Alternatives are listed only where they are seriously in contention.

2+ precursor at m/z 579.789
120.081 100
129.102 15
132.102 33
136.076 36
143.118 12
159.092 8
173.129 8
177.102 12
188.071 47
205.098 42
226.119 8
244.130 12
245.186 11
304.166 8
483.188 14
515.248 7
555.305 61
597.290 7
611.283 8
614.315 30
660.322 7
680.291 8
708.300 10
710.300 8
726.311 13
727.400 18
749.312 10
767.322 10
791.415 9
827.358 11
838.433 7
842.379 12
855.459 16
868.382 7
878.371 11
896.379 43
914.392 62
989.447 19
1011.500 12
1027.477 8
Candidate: FGYDKDTSLL
Confidence: very high, 99%
PTMs: none
Formula: C53H79N11O18
Matched intensity: 56%
Cleavages seen: 9 of 9
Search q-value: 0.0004
Organism: Homo sapiens
Neutral mass: 1157.563 Da
Order not shown by the fragments: none
Explained peaks: imm F = 120.081, y1 = 132.102, imm Y = 136.076, a2 = 177.102, b2 = 205.098, int. DK = 244.130, y2 = 245.186, b4 = 483.188, b5 = 611.283, b6-H2O = 708.300, b6 = 726.311, y7 = 791.415, b7 = 827.358, b8-H2O = 896.379, b8 = 914.392, y9 = 1011.500, b9 = 1027.477
Probable second peptide in the scan: KEEQVIQVW (2+), giving y2 = 304.166, b4 = 515.248, b5 = 614.315, b6 = 727.400, b7 = 855.459

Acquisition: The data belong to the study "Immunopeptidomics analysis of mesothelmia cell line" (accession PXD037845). Sample origin: Homo sapiens. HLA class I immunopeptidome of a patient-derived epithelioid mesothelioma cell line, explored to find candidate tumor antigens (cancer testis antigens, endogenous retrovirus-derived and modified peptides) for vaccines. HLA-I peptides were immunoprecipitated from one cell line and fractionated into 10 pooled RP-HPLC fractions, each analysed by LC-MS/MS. No protease was used to prepare these peptides. Note that the instrument was Orbitrap Fusion.